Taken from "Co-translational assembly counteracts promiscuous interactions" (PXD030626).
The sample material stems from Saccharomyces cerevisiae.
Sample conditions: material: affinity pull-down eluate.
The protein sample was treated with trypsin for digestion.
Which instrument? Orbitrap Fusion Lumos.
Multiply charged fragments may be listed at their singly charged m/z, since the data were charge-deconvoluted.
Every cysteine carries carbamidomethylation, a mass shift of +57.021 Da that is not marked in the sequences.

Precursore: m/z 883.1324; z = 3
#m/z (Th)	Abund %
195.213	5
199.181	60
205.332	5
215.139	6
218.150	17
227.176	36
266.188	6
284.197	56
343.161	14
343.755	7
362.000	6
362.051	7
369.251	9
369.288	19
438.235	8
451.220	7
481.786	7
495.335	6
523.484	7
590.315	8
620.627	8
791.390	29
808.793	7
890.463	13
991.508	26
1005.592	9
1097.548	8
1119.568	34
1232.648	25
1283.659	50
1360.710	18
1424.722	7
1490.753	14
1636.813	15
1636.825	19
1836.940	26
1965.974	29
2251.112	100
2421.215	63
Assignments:
  199.181 a2
  218.150 y2
  227.176 b2
  266.188 b3-H2O
  284.197 b3
  343.161 internal GIGD
  590.315 y5
  791.390 y7
  890.463 y8
  991.508 y9
  1097.548 y19++
  1119.568 y10
  1232.648 y11
  1360.710 y12
  1636.813 y14
  1836.940 y16
  1965.974 y17
  2251.112 y20
  2421.215 y22
Candidate sequences:
1) LLGIGDIESLFEQLQTVSNKEDAK, probability 99%
Monoisotopic mass: 2646.3752 Da; Precursor mass error: +0.1 ppm; Bond coverage: 15 of 23; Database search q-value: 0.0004; From protein: Signal recognition particle subunit SRP54 (SRP54, P20424); Location: 302-325; Species: Saccharomyces cerevisiae; Order taken from the database: D6-I7, S9-L10, F11-E12, S18-N19, K20-D22, A23-K24